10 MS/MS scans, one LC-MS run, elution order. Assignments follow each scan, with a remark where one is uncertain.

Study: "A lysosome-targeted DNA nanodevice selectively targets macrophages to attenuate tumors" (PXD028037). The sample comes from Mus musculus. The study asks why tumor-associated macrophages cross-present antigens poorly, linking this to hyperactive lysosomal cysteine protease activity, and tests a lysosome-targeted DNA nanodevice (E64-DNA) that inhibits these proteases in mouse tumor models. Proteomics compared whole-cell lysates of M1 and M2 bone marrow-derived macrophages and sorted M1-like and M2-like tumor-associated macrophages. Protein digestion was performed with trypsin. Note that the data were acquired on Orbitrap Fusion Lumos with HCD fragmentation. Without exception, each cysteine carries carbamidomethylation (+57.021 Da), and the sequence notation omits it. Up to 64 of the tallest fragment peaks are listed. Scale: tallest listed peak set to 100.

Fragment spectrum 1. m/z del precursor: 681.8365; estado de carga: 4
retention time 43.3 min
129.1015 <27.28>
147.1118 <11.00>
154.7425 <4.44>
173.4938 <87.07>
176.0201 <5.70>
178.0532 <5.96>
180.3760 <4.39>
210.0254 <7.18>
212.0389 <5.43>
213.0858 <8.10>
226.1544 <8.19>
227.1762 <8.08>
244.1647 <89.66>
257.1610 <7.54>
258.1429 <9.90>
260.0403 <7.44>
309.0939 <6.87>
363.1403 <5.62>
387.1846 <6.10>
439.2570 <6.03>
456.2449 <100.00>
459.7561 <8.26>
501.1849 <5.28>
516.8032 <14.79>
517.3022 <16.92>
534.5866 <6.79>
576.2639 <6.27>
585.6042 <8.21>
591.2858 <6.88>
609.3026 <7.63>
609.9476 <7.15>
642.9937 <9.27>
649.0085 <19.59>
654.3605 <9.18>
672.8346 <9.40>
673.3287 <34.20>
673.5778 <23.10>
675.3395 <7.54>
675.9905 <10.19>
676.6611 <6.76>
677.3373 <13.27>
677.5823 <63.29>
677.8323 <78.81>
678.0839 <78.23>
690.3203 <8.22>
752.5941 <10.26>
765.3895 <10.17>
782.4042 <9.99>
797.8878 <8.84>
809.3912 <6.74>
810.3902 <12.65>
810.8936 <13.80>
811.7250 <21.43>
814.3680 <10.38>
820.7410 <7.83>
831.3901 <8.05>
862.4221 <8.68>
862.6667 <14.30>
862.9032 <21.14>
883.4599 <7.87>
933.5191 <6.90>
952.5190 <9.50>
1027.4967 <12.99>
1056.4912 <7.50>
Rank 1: QHDHLEAQKQEYHQAVQHLEQK (confidence 0.90)
Formula: C117H178N38O38
Theoretical neutral mass: 2723.3164 Da
Explained intensity: 40%
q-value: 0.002
Fragment annotation:
- y1-H2O+, 129.10
- y1+, 147.11
- y2-H2O+, 257.16
- y2-NH3+, 258.14
- b3-H2O+, 363.14
- y3-NH3+, 387.18
- b4-NH3+, 501.18
- y4+, 517.30
- y5+, 654.36
- b11++, 672.83
- precursor-H2O++++, 677.34
- precursor-NH3++++, 677.58
- precursor-NH3++++ isotope, 677.83
- precursor-NH3++++ 2nd isotope, 678.08
- y6-NH3+, 765.39
- y6+, 782.40
- y13-H2O++, 810.39
- y13-NH3++, 810.89
- b13-NH3++, 814.37
- b7+, 831.39
- y14++, 883.46
- y8+, 952.52
- b17-NH3++, 1027.50

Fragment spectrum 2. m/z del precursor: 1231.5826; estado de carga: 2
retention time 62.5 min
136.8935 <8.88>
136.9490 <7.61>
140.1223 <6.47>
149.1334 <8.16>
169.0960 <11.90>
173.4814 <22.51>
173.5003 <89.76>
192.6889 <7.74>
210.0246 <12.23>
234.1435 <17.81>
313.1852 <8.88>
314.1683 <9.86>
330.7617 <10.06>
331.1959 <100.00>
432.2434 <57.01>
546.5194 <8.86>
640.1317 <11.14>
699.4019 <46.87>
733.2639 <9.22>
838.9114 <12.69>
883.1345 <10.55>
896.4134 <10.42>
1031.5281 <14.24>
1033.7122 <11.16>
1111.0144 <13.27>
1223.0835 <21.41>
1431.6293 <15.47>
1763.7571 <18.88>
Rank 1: LEAIEDDSGRETDSSSAPAVTPSK (confidence 0.90)
Formula: C100H164N28O44
Theoretical neutral mass: 2461.1456 Da
Explained intensity: 59%
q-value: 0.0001
Fragment annotation:
- internal AP, 169.10
- y2+, 234.14
- y3-H2O+, 313.19
- b3+, 314.17
- y3+, 331.20
- y4+, 432.24
- y7+, 699.40
- y17++, 838.91
- y18++, 896.41
- y11+, 1031.53
- precursor-NH3++, 1223.08
- b13+, 1431.63
- b17+, 1763.76

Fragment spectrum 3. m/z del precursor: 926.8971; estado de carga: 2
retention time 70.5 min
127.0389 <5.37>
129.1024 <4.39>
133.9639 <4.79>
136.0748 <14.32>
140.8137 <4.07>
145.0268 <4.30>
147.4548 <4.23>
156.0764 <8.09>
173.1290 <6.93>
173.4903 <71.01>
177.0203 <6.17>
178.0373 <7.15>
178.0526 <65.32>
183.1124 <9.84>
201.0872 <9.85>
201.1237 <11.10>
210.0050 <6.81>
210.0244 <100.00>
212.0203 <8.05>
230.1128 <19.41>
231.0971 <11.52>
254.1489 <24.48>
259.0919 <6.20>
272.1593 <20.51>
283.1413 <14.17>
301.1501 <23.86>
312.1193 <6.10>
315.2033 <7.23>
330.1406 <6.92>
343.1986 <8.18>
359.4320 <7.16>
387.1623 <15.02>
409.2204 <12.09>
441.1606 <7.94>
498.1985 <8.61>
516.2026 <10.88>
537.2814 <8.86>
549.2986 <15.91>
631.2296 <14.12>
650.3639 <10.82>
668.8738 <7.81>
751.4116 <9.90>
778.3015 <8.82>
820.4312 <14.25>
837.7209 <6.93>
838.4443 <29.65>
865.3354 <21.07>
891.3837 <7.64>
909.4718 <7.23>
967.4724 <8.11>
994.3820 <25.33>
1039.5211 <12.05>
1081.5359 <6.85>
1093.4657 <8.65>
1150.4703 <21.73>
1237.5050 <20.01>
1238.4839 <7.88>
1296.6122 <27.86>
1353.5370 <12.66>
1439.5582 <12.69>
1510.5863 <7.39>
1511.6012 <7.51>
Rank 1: ISAAASDSGVESFDEGSSH (confidence 0.99)
Formula: C75H113N21O34
Theoretical neutral mass: 1851.7759 Da
Explained intensity: 35%
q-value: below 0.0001
Fragment annotation:
- y1+, 156.08
- a2+, 173.13
- b2-H2O+, 183.11
- b2+, 201.12
- internal SAA, 230.11
- b3-H2O+, 254.15
- b3+, 272.16
- internal SAAA, 301.15
- a4+, 315.20
- y3+, 330.14
- b4+, 343.20
- y4+, 387.16
- y5-H2O+, 498.20
- y5+, 516.20
- y6+, 631.23
- y7+, 778.30
- y8+, 865.34
- y9+, 994.38
- y11+, 1150.47
- y12+, 1237.51
- y14+, 1439.56
- y15+, 1510.59
- y15+ isotope, 1511.60

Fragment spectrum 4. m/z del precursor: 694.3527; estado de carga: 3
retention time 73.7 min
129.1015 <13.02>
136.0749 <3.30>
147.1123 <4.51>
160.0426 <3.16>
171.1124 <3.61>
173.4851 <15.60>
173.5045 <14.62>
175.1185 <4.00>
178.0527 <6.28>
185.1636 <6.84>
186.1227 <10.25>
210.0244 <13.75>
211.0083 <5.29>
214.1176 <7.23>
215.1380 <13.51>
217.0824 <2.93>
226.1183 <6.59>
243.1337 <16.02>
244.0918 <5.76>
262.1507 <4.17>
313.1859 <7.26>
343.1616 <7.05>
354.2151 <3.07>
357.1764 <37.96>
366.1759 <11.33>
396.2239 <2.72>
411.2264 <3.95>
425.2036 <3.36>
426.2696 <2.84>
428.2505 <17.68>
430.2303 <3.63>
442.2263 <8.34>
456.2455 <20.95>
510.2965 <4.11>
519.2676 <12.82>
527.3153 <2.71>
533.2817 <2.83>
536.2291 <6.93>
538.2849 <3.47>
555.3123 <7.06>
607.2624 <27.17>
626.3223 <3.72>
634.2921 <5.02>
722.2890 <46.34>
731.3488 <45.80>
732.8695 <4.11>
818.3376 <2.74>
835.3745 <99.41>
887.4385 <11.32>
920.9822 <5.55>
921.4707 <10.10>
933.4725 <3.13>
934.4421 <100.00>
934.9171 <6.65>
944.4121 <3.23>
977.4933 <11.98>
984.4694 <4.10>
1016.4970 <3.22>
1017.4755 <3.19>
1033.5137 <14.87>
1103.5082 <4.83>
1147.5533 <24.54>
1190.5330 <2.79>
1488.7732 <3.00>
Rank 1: LGPQKPQQTSEGVPDAWSR (confidence 0.99)
Formula: C90H141N27O30
Theoretical neutral mass: 2080.0338 Da
Explained intensity: 20%
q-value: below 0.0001
Fragment annotation:
- b2+, 171.11
- y1+, 175.12
- y2+, 262.15
- internal PQK, 354.22
- y6-H2O++, 357.18
- y6++, 366.18
- b4+, 396.22
- y4+, 519.27
- b10++, 533.28
- b12++, 626.32
- y5+, 634.29
- y6+, 731.35
- y8+, 887.44
- y18++, 984.47
- y10+, 1103.51
Likely interfering peptide: IENVVLDANCSR (2+), giving b2+ 243.13, b4+ 456.25, b5+ 555.31, y5+ 607.26, y6+ 722.29, y7+ 835.37, y8+ 934.44, y9+ 1033.51, y10+ 1147.55

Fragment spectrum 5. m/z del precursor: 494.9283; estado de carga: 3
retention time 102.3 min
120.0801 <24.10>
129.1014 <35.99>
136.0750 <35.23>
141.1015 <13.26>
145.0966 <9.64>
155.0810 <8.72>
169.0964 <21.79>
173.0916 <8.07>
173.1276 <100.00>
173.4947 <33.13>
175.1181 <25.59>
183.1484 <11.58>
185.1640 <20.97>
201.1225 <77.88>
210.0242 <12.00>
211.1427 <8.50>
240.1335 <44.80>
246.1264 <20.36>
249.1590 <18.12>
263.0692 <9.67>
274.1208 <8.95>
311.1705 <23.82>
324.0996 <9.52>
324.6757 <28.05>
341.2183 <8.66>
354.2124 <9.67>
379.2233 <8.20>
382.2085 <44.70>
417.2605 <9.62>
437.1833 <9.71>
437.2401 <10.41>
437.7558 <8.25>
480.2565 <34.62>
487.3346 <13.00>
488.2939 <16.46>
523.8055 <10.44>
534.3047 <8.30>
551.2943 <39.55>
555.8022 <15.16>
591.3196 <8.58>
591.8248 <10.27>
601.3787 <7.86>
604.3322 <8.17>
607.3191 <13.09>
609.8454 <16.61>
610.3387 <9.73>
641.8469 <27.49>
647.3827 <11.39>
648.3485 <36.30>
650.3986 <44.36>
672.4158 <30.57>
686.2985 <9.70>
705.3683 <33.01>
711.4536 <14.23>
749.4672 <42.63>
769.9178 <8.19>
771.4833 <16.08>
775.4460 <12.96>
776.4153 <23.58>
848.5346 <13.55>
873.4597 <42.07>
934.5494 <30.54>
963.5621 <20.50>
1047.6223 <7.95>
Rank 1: DLPAAAAPAGPASFAR (confidence 0.90)
Formula: C66H103N19O20
Theoretical neutral mass: 1481.7627 Da
Explained intensity: 36%
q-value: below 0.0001
Fragment annotation:
- immonium F, 120.08
- y1+, 175.12
- a2+, 201.12
- internal PAA, 240.13
- internal PAAA, 311.17
- y6++, 324.68
- internal PAAAA, 382.21
- y9++, 437.24
- y4+, 480.26
- y5+, 551.29
- y6+, 648.35
- y7+, 705.37
- y8+, 776.42
- y9+, 873.46
Likely interfering peptide: TVTAM[Oxidation]DVVYALKR (3+), giving y4+ 487.33, y5+ 650.40, y6+ 749.47, y7+ 848.53, y8+ 963.56

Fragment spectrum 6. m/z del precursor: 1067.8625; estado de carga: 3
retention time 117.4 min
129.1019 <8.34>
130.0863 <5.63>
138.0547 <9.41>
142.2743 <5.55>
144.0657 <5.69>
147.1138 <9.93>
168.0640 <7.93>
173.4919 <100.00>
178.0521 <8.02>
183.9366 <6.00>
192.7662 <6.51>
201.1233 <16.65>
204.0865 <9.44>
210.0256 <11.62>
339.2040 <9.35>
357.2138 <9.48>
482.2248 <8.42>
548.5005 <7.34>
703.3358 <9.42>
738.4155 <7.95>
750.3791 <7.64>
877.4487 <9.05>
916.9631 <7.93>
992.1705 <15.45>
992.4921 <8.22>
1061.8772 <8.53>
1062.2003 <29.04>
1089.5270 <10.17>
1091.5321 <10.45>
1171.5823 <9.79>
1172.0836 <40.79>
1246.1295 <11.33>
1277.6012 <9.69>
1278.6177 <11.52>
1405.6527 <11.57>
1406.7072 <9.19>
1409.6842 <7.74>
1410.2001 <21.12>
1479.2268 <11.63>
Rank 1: EVGVDVNFPKVEANVQAGAGEGKWEESEVK (confidence 0.60); alternatively anything else (confidence 0.40)
Fragment annotation:
- y1-H2O+, 129.10
- y1-NH3+, 130.09
- y1+, 147.11
- a2+, 201.12
- y3-H2O+, 357.21
- b5-H2O+, 482.22
- y13++, 703.34
- precursor-H2O+++, 1061.88
- precursor-NH3+++, 1062.20
- y9+, 1091.53
- y22++, 1171.58
- y11+, 1277.60
- y13+, 1405.65

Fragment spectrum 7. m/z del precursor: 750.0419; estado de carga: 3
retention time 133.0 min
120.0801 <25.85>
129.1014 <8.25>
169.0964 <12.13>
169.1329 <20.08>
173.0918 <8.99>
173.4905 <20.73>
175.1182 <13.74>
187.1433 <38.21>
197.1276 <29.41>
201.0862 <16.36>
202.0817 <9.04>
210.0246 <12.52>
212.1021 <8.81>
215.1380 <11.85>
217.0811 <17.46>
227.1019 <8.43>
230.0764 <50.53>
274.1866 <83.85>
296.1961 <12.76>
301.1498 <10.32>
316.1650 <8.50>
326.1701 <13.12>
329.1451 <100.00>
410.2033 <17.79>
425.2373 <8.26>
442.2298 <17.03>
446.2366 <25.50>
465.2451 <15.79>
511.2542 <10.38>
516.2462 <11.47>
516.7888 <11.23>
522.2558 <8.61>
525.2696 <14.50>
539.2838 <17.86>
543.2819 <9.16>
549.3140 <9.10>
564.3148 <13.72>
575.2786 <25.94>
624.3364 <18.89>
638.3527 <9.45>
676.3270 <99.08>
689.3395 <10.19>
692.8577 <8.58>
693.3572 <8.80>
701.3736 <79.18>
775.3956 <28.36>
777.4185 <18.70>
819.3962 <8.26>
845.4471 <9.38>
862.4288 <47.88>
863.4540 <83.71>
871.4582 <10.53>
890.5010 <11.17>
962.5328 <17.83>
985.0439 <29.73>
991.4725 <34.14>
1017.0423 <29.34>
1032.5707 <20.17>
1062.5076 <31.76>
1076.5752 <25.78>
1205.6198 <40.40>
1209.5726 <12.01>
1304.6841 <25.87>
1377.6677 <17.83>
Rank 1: NDVITVQTPAFAESVTEGDVR (confidence 0.99)
Formula: C96H154N26O36
Theoretical neutral mass: 2247.1019 Da
Explained intensity: 57%
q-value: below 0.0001
Fragment annotation:
- immonium F, 120.08
- internal PA, 169.10
- internal AE-CO, 173.09
- y1+, 175.12
- internal IT-CO, 187.14
- internal IT-H2O, 197.13
- internal AE, 201.09
- a2+, 202.08
- internal IT, 215.14
- internal ES, 217.08
- b2+, 230.08
- y2+, 274.19
- a3+, 301.15
- internal PAF, 316.17
- b3+, 329.15
- b4+, 442.23
- y4+, 446.24
- internal PAFAE, 516.25
- b5-H2O+, 525.27
- b5+, 543.28
- y5+, 575.28
- b6-H2O+, 624.34
- y6+, 676.33
- y13++, 689.34
- y7+, 775.40
- y8+, 862.43
- b8+, 871.46
- y9+, 991.47
- y10+, 1062.51
- y11+, 1209.57
- y13+, 1377.67

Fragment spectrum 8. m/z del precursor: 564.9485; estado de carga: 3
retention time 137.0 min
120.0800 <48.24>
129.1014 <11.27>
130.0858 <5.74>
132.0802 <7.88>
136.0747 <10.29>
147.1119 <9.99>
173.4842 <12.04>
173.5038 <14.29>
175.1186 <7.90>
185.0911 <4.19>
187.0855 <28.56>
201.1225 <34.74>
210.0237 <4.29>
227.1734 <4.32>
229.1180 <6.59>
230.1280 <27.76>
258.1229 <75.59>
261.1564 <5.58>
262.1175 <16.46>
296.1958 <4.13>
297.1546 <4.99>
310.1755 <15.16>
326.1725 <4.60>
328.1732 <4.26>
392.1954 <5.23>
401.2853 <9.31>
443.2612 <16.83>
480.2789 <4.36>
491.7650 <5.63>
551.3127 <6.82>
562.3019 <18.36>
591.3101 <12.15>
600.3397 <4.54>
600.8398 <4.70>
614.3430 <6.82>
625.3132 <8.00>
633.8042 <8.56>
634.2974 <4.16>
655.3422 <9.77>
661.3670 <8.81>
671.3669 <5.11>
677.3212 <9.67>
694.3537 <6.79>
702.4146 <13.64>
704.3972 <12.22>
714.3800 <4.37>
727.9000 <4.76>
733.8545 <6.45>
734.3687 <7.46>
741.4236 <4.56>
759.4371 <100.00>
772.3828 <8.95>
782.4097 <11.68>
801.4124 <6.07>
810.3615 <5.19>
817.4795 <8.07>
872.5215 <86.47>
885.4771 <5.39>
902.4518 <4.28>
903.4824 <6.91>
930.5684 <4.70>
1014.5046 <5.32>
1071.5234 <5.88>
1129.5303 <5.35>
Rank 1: FNIPSMTTSYAGIYK (confidence 0.99)
Formula: C78H117N17O23S
Theoretical neutral mass: 1691.8229 Da
Explained intensity: 17%
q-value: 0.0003
Fragment annotation:
- immonium F, 120.08
- y1-H2O+, 129.10
- y1-NH3+, 130.09
- immonium Y, 136.07
- y1+, 147.11
- b2+, 262.12
- y2+, 310.18
- y4+, 480.28
- y5+, 551.31
- y6+, 714.38
- y7+, 801.41
- y8+, 902.45
Likely interfering peptide: DLISHDELFSDIYK (3+), giving b2+ 229.12, y5+ 625.31, y6+ 772.38, b7+ 810.36, y8+ 1014.50, y9+ 1129.53

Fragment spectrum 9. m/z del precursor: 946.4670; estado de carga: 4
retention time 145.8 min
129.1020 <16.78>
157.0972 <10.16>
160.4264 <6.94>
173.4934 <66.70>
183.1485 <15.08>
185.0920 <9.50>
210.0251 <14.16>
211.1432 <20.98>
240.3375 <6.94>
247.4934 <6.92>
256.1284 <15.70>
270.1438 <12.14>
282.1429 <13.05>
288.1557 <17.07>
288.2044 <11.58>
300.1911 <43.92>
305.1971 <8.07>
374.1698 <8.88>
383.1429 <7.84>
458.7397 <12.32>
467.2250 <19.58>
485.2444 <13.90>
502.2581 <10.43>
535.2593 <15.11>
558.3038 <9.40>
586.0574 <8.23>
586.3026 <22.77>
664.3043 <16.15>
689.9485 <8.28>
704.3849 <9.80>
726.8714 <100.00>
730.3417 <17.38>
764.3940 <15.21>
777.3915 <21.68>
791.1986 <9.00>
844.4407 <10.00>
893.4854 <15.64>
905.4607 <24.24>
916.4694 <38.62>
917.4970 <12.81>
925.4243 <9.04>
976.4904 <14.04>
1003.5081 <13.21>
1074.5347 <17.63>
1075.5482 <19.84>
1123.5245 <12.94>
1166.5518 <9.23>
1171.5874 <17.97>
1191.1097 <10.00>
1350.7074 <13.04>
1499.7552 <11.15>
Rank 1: AKQVMSVVQDEESGLPFEAGVEPPSPASPDSVTELR (confidence 0.60); alternatively anything else (confidence 0.40)
Fragment annotation:
- internal SPA, 256.13
- internal SVT-H2O, 270.14
- internal PPS, 282.14
- internal SVT, 288.16
- y2+, 288.20
- internal PFE, 374.17
- y8++, 458.74
- y9++, 502.26
- b5+, 558.30
- y11++, 586.30
- b12-NH3++, 664.30
- y6+, 704.38
- y14++, 726.87
- y8+, 916.47
- y9+, 1003.51
- y10+, 1074.53
- y11+, 1171.59

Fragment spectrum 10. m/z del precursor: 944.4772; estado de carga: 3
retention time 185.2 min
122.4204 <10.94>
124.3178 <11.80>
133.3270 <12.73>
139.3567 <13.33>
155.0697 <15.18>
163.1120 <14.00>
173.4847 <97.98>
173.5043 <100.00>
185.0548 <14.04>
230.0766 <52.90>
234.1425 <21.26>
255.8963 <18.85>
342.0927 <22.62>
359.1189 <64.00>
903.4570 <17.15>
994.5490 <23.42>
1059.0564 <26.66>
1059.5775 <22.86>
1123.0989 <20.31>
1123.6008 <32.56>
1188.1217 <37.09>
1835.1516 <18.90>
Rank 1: DNEVEQEDLTQSLSLVKDVIGAVDSK (confidence 0.60); alternatively anything else (confidence 0.40)
Fragment annotation:
- b2+, 230.08
- y2+, 234.14
- b3-NH3+, 342.09
- b3+, 359.12
- y19++, 994.55
- y20++, 1059.06
- y21++, 1123.10
- y21++ isotope, 1123.60